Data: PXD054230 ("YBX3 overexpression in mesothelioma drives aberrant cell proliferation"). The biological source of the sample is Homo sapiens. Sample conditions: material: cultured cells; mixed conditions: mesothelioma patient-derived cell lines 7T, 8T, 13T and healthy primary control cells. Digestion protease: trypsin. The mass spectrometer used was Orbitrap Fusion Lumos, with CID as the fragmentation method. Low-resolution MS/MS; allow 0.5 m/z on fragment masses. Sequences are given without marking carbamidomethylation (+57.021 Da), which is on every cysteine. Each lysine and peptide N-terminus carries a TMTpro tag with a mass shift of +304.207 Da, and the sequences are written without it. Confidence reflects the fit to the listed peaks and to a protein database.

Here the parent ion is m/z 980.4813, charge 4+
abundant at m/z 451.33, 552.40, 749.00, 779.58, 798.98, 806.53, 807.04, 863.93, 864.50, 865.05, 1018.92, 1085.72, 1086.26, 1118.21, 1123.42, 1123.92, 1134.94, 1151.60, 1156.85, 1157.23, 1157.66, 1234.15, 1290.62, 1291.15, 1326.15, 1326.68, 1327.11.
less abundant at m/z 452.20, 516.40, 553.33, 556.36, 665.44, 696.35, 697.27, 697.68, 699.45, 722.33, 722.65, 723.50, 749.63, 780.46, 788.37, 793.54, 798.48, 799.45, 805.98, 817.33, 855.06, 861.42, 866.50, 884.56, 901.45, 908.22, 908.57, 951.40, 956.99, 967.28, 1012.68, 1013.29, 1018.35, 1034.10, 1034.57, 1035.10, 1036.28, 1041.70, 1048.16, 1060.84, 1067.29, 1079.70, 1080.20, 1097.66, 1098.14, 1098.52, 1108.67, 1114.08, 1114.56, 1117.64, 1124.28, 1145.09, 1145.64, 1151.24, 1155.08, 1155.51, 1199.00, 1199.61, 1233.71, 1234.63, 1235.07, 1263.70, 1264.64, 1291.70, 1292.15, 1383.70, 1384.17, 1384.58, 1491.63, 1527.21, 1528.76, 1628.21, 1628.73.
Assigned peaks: y2+ = 552.40 | b10++ = 863.93 | y1+ = 451.33 | b18++ = 1290.62 | b17++ = 1234.15 | y5+ = 779.58 | b19++ = 1326.15 | b8++ = 749.00 | b15++ = 1155.51 | y6+ = 866.50 | y2+ isotope = 553.33 | b13++ = 1034.10 | y3+ = 665.44 | y1+ isotope = 452.20 | b6-H2O+ = 1264.64 | y4+ = 722.33 | b7++ = 699.45 | b20++ = 1383.70 | y14++ = 805.98 | b14++ = 1098.14 | b26++ = 1628.21 | b22++ = 1491.63 | y5+ isotope = 780.46 | b23++ = 1527.21
Suggested sequence: EDEKGDDVDDPENQNSALADTDASGGLTK (prob. 99%)
Mods: only the fixed ones | Calculated mass: 3917.9072 Da | Backbone bonds with an ion: 17 of 28 | Protein: A-kinase anchor protein 12 (AKAP12, Q02952) | Position in protein: 1697-1725 | Organism: Homo sapiens | Observed mass: 3917.896 Da | Order not fixed by the main ion series: E1-D7, P11-N13, S16-A17, T21-D22